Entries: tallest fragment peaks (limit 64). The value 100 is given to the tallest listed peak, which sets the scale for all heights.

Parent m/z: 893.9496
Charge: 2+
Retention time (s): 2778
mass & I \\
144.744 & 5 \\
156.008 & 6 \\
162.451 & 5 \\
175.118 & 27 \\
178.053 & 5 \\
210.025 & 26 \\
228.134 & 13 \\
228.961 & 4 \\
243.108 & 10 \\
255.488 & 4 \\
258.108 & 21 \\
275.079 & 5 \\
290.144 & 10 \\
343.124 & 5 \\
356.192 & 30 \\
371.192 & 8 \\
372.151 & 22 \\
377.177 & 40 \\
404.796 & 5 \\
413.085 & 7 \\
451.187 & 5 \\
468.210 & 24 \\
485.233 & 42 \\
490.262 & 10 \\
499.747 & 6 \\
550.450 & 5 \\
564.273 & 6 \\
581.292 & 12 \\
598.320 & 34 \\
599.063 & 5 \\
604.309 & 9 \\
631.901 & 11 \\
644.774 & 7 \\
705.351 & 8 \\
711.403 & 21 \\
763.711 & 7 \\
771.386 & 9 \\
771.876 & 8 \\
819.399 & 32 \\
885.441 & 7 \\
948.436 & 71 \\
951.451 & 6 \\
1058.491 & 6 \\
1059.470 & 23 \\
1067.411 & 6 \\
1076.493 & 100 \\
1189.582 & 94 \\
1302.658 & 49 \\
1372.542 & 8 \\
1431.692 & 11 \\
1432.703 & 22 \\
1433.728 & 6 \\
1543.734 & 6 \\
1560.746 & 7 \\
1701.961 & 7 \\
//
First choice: LNQELLQENTNLSDR
Match probability: 99%
Modifications: none | Molecular formula: C73H123N23O29 | Monoisotopic mass: 1785.8857 Da | Precursor error: -0.6 ppm | Bonds covered: 13 of 14 | Protein match: DNA ligase (lig, P73196) | Species: Synechocystis sp. | Residues the ladder does not order: L1-N2
Assigned peaks: 1076.493 y(9), 1189.582 y(10), 948.436 y(8), 1302.658 y(11), 485.233 b(4), 377.177 y(3), 598.320 b(5), 819.399 y(7), 356.192 b(3), 175.118 y(1), 468.210 b(4)-NH3, 1059.470 y(9)-NH3, 372.151 int(NQE), 711.403 b(6), 258.108 int(QE), 228.134 b(2), 581.292 b(5)-NH3, 1431.692 y(12), 243.108 int(NQ), 290.144 y(2), 490.262 y(4), 771.386 y(13)-H2O 2+, 604.309 y(5), 771.876 y(13)-NH3 2+, 371.192 int(QEL), 705.351 y(6), 885.441 p-NH3 2+, 1058.491 y(9)-H2O

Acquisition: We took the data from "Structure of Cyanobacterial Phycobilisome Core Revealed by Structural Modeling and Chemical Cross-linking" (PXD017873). The sample was taken from Synechocystis sp. PCC 6803 substr. GT-S. Proteins were subjected to digestion with trypsin. Measurements were performed with Q Exactive HF as the instrument.